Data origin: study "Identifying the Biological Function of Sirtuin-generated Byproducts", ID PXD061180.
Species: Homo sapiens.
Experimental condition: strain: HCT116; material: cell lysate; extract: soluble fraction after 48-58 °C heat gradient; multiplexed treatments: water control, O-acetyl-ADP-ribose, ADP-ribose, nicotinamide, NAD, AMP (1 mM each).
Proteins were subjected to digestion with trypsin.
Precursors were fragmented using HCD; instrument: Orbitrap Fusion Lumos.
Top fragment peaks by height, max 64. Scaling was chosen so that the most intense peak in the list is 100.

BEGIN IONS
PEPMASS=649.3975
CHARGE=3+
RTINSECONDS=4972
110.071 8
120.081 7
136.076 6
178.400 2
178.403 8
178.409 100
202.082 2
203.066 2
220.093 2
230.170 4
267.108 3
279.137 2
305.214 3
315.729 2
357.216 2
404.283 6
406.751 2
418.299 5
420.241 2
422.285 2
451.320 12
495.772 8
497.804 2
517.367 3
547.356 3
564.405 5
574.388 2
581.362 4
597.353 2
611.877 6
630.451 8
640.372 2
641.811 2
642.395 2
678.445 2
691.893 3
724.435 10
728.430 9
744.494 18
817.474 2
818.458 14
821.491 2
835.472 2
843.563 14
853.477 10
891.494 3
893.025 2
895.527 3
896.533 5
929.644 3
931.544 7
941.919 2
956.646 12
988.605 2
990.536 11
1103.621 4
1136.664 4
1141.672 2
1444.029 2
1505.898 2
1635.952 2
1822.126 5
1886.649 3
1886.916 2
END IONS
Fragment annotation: 451.320 [y1+], 564.405 [y2+], 724.435 [y3+], 853.477 [y4+], 990.536 [y5+], 495.772 [y5++], 1103.621 [y6+], 404.283 [b1+], 517.367 [b2+], 630.451 [b3+], 744.494 [b4+], 843.563 [b5+], 956.646 [b6+], 547.356 [b7++], 611.877 [b8++], 691.893 [b9++], 835.472 [y4-H2O+], 110.071 [imm(H)], 305.214 [intact tag]
Interpretation: (tmtpro)-VLLNVIHEC(cam)LK(tmtpro)
Conf.: almost certain, 99%
Modifications: a TMTpro tag on the N-terminus, carbamidomethylation on C9 and a TMTpro tag on K11; Elemental formula: C76[13C]14H154N18[15N]4O22S; Calculated monoisotopic mass: 1945.1680 Da; Bonds covered: 10 of 10; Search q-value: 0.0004; Protein match: Mitogen-activated protein kinase kinase kinase 4 (MAP3K4, Q9Y6R4); Location: 622-632; Neutral mass: 1945.171 Da; Stretches of unproven order: none